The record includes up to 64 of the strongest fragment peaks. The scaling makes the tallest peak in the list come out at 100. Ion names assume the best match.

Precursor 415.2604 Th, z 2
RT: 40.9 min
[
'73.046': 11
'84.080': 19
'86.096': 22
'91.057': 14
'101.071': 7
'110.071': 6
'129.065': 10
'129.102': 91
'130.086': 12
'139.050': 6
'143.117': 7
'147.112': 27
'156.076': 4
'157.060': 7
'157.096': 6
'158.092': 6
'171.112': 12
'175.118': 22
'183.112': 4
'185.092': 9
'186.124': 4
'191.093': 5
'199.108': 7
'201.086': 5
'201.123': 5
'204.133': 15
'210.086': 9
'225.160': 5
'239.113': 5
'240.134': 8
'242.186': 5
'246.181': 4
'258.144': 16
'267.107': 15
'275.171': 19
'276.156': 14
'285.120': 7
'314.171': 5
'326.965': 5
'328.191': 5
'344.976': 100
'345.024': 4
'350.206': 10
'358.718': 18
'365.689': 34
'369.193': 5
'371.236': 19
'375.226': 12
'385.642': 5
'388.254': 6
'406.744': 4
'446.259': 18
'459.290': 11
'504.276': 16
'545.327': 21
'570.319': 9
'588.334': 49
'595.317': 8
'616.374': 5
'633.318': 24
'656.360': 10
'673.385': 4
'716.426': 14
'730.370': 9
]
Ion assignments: 84.080 imm K-NH3, 86.096 imm L/I, 129.102 y1-H2O, 130.086 y1-NH3, 147.112 y1, 186.124 y2-H2O, 204.133 y2, 225.160 b2-NH3, 242.186 b2, 258.144 y3-NH3, 275.171 y3, 314.171 int(EAI), 350.206 y7-NH3^2, 358.718 y7^2, 388.254 y4, 406.744 precursor-NH3^2, 459.290 y5, 570.319 y6-H2O, 588.334 y6, 716.426 y7
Shortlist: {"LKEAIAGK": 0.99}
Monoisotopic mass: 828.5069 Da; Precursor error: -0.8 ppm; Share of listed intensity explained: 41%

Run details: Conditions of this sample: organism: Saccharomyces cerevisiae. enzyme=trypsin. Ion dissociation was performed by HCD.